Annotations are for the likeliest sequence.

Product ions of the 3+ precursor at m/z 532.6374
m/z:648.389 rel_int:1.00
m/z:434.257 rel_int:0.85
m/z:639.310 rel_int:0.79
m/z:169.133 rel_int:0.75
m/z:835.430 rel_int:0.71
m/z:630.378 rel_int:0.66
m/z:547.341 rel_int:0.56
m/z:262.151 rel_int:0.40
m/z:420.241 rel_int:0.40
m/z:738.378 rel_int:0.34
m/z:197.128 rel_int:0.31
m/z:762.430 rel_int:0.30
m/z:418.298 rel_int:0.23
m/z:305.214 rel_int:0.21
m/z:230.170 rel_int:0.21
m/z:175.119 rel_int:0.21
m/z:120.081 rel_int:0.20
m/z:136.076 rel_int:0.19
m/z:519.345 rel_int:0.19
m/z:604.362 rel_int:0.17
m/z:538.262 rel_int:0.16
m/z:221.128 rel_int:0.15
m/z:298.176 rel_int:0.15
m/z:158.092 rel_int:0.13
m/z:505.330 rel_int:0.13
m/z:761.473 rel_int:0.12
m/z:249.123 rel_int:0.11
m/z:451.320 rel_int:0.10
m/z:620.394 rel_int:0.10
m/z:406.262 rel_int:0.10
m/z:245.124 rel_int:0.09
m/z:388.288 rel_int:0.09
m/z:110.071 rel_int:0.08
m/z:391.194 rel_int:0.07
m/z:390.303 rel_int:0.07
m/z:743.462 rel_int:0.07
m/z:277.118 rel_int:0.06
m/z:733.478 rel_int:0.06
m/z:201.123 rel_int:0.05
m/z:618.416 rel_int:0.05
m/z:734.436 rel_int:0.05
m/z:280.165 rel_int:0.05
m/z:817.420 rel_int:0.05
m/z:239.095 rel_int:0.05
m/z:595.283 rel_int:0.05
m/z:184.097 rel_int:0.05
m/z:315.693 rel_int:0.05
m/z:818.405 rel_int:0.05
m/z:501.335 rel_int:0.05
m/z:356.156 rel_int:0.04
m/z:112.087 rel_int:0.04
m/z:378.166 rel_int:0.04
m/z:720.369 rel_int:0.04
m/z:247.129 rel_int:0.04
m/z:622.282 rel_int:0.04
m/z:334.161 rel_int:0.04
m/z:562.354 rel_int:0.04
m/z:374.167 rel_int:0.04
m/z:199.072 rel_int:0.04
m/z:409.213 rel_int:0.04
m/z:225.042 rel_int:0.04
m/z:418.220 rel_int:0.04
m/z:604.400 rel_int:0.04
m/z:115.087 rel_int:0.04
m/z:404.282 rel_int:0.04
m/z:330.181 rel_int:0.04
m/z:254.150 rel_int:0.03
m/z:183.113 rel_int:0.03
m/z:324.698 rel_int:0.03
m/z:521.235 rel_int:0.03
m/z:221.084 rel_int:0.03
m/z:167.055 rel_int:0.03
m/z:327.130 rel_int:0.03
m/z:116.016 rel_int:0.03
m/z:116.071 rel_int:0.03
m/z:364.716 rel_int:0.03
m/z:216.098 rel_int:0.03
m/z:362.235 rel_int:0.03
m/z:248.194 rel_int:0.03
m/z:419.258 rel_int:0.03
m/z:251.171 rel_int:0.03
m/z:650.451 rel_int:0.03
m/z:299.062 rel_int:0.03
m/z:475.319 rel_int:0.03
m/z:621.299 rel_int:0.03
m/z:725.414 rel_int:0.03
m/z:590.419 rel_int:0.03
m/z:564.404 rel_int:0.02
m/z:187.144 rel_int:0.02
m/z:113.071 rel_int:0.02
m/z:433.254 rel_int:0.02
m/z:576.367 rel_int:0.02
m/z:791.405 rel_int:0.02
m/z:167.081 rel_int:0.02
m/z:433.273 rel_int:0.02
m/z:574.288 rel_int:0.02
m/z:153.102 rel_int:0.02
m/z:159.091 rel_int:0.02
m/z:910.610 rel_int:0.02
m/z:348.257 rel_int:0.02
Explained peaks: 648.389 (b3); 434.257 (b1); 639.310 (y5); 169.133 (internal-PV-CO); 835.430 (y7); 630.378 (b3-H2O); 547.341 (b2); 262.151 (y2); 738.378 (y6); 197.128 (internal-PV); 305.214 (tag ion); 175.119 (y1); 120.081 (imm F); 519.345 (a2); 538.262 (y4); 221.128 (internal-TF-CO); 298.176 (internal-PVT); 158.092 (y1-NH3); 761.473 (b4); 249.123 (internal-TF); 620.394 (a3); 406.262 (a1); 245.124 (y2-NH3); 391.194 (y3); 743.462 (b4-H2O); 277.118 (internal-FE); 733.478 (a4); 201.123 (internal-VT); 280.165 (internal-PVT-H2O); 817.420 (y7-H2O); 818.405 (y7-NH3); 112.087 (imm R-NH3); 378.166 (internal-TFE); 720.369 (y6-H2O); 622.282 (y5-NH3); 374.167 (y3-NH3); 409.213 (y7-H2O++); 418.220 (y7++); 183.113 (internal-VT-H2O); 521.235 (y4-NH3); 621.299 (y5-H2O); 574.288 (internal-PVTFE)
Rank 1: [TMTpro]-EITIPVTFESR (confident, 99%)
Precursor mass error: +0.8 ppm
Backbone bonds with an ion: 10 of 10
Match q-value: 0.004
Source protein: Heat shock protein beta-1 (HSPB1, P04792)
Protein positions: 178-188
Measured neutral mass: 1594.890 Da

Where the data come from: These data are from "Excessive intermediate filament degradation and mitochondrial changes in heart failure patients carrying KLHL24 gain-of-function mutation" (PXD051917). The analysed material came from Homo sapiens. Digested with trypsin. Instrument = Orbitrap Exploris 480; fragmentation = HCD.